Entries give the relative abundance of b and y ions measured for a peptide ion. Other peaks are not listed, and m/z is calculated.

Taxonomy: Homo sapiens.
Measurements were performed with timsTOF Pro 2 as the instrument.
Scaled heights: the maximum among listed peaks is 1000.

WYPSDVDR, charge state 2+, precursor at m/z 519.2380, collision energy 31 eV
'851.389': 82 "y_7"
'688.326': 1000 "y_6"
'649.262': 72 "b_5"
'591.273': 219 "y_5"
'504.241': 110 "y_4"
'389.214': 66 "y_3"
'350.150': 85 "b_2"
'290.146': 108 "y_2"

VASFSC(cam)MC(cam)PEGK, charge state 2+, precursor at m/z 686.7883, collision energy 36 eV
'1273.501': 19 "y_11"
'1202.464': 511 "y_10"
'1169.442': 155 "b_10"
'1115.432': 347 "y_9"
'968.363': 689 "y_8"
'943.347': 171 "b_8"
'881.331': 305 "y_7"
'783.316': 160 "b_7"
'721.301': 338 "y_6"
'652.276': 173 "b_6"
'590.260': 1000 "y_5"
'492.245': 190 "b_5"
'430.230': 646 "y_4"
'405.213': 167 "b_4"
'333.177': 104 "y_3"
'258.145': 505 "b_3"
'204.134': 419 "y_2"

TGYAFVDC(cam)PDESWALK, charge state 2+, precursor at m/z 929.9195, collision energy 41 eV
'1466.662': 28 "y_12"
'1342.526': 160 "b_12"
'1319.594': 213 "y_11"
'1220.525': 123 "y_10"
'1105.498': 558 "y_9"
'945.468': 350 "y_8"
'914.371': 129 "b_8"
'848.415': 316 "y_7"
'754.341': 244 "b_7"
'733.388': 238 "y_6"
'639.314': 395 "b_6"
'604.345': 331 "y_5"
'540.245': 546 "b_5"
'517.313': 381 "y_4"
'393.177': 1000 "b_4"
'331.234': 202 "y_3"
'322.140': 440 "b_3"

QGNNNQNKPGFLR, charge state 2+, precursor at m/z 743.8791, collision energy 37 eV
'1073.585': 531 "y_9"
'959.542': 108 "y_8"
'831.484': 448 "y_7"
'770.318': 309 "b_7"
'717.441': 479 "y_6"
'656.275': 500 "b_6"
'589.346': 1000 "y_5"
'414.173': 619 "b_4"